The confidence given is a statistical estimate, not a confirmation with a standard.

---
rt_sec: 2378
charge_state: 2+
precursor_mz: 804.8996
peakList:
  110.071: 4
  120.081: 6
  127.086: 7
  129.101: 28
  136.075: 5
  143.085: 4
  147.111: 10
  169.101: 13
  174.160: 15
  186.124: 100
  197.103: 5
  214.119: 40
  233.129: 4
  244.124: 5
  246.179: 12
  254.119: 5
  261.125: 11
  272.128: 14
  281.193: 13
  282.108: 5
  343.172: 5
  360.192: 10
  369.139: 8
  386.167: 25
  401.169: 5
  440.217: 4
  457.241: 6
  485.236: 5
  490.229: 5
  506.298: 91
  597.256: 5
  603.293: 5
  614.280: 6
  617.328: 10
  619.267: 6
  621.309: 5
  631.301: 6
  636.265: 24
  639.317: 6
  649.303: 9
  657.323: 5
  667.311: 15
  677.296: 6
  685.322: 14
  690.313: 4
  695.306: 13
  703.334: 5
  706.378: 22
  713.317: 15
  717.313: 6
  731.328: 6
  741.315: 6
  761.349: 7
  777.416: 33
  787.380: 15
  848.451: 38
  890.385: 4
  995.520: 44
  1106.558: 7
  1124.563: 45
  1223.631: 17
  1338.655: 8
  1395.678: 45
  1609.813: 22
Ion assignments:
186.124 → a2
506.298 → y4
1395.678 → y13
1124.563 → y10
995.520 → y9
214.119 → b2
848.451 → y8
777.416 → y7
129.101 → y1-H2O
386.167 → b4
706.378 → y6
1223.631 → y11
246.179 → y2
261.125 → internal PY
360.192 → internal PYV
617.328 → y5-H2O
147.111 → y1
1338.655 → y12
369.139 → b4-NH3
761.349 → b7
1106.558 → y10-H2O
120.081 → Imm-F
457.241 → a5
614.280 → b6
136.075 → Imm-Y
485.236 → b5
401.169 → internal GDVE
597.256 → b6-NH3
233.129 → internal PY-CO
ID: NVGDVEFAAAEPYVK 0.99
Calculated monoisotopic mass: 1607.7831 Da | Error: +0.9 ppm | Backbone bonds with an ion: 11 of 14 | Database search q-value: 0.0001 | Order not shown by the fragments: N1-V2, A10-E11, P12-Y13

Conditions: The digestion used trypsin.